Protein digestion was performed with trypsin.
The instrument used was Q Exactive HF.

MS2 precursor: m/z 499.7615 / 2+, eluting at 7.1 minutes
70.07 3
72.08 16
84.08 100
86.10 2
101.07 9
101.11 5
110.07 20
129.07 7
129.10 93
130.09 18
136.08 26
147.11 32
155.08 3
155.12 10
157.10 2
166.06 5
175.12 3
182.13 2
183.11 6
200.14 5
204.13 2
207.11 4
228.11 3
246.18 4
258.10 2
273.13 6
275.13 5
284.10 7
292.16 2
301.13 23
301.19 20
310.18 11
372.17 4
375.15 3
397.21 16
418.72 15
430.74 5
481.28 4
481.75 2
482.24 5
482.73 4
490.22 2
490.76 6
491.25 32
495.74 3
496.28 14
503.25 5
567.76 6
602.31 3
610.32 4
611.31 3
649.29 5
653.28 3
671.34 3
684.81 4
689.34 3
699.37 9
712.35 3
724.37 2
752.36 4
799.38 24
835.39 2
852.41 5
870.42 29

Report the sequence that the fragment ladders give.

Charge 2+ and m/z 499.7615 put the neutral mass of the precursor at 997.508 Da.

y series, reading in from the C-terminus, initial value water plus a proton (19.018):
y1 147.11: +128.09 = K
y2 310.18: +163.07 = Y
y3 397.21: +87.03 = S
y4 496.28: +99.07 = V
y5 611.31: +115.03 = D
y6 712.35: +101.04 = T
y7 799.38: +87.03 = S
y8 870.42: +71.04 = A
Going from the last y ion to the whole peptide (MH+): 128.10 = K

b series, N-terminal end first, starting from the mass of a proton (1.007):
b2 200.14: +199.13 = tentatively A + K, order unknown
b(n) 503.25: +303.11 = a gap that this step does not resolve
b(n) 602.31: +99.06 = V
b(n) 689.34: +87.03 = S
b(n) 852.41: +163.07 = Y
Subtract the last b ion from the whole peptide (MH+, less water): 128.10 = K

The peptide matched here is KASTDVSYK; its mass is calculated as 997.508 Da.

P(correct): 99%
Assignments: 147.11 (y1); 310.18 (y2); 397.21 (y3); 496.28 (y4); 611.31 (y5); 712.35 (y6); 799.38 (y7); 870.42 (y8); 200.14 (b2); 503.25 (b5); 602.31 (b6); 689.34 (b7); 852.41 (b8); 129.10 (y1-H2O); 130.09 (y1-NH3); 292.16 (y2-H2O); 182.13 (b2-H2O); 183.11 (b2-NH3); 671.34 (b7-H2O); 835.39 (b8-NH3); 101.11 (a1); 490.76 (p-H2O^2); 491.25 (p-NH3^2); 375.15 (int. ASTD); 72.08 (V immonium); 84.08 (K-NH3 immonium); 136.08 (Y immonium)